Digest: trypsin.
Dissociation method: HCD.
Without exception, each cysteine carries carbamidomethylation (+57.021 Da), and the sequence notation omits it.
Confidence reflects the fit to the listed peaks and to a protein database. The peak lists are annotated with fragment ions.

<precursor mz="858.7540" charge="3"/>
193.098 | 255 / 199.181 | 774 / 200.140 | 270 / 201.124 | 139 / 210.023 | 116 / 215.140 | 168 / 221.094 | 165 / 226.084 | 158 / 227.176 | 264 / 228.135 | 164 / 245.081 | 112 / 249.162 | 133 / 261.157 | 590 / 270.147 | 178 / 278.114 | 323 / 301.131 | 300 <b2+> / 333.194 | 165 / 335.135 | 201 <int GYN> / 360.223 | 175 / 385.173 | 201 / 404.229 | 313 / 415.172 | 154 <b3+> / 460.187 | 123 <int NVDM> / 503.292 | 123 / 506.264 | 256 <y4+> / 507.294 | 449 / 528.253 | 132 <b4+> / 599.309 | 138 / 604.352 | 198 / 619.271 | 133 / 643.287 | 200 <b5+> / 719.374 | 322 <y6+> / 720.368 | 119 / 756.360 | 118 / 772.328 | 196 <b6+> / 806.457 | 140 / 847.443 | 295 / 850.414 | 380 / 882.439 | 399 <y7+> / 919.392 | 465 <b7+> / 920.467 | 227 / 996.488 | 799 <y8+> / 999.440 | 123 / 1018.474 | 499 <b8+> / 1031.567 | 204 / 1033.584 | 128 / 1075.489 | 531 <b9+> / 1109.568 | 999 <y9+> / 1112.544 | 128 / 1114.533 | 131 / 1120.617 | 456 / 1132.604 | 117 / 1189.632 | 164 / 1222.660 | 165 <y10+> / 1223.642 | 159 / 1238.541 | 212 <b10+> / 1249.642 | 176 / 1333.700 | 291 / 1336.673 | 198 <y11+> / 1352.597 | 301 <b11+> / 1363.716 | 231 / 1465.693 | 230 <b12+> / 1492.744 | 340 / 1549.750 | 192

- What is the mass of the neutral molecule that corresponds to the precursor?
  2573.240 Da, calculated as (m/z − 1.00728) × 3.

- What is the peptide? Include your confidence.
  YHNIDEFVGYNIINYNVDMLK (secure, 99%)

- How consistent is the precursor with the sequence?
  Calculation gives m/z 858.7493, hence an error of +5.5 ppm.

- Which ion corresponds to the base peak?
  The identity of the m/z 1109.568 peak is y9+: the last 9 residues (INYNVDMLK), charge 1+.